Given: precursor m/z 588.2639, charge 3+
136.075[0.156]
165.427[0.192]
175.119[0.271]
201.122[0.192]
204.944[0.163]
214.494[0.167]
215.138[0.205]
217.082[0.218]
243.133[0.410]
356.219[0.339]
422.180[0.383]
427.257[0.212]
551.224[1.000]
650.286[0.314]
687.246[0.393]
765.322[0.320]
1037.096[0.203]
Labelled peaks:
y4 551.224
b2 243.133
int(PETDED) 687.246
y3 422.180
b3 356.219
y6 765.322
y5 650.286
y1 175.119
int(TD) 217.082
b4 427.257
a2 215.138
Candidate peptides:
- IELAPETDEDVESC[Carbamidomethyl]R	99%
Share of listed intensity explained: 79%
Bonds covered: 8 of 14
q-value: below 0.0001
Protein match: Probable flavodoxin 1 (ykuN, O34737)
Location: 123-137
Residues the ladder does not order: I1-E2, P5-E9, S13-C14

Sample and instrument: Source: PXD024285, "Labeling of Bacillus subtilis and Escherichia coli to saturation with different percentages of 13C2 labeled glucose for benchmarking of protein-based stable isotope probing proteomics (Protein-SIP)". Species listed for the study: Escherichia coli and Bacillus subtilis subsp. subtilis 6051-HGW. Benchmark for protein-based stable isotope probing: Escherichia coli and Bacillus subtilis pure cultures were grown to saturation labeling with glucose in which 0 to 10% was replaced by single-carbon labeled 13C2 glucose (eight levels, triplicate cultures). Proteomes were measured to test algorithms estimating 13C content of peptides. Sample conditions: strain: ATCC 6051; material: cells; medium: Bacillus minimal medium with glucose; treatment: glucose-2-13C labeling; dose: 0% 13C2 glucose (natural abundance). Proteolysis was carried out with trypsin. Acquisition details: instrument Q Exactive Plus, fragmentation HCD.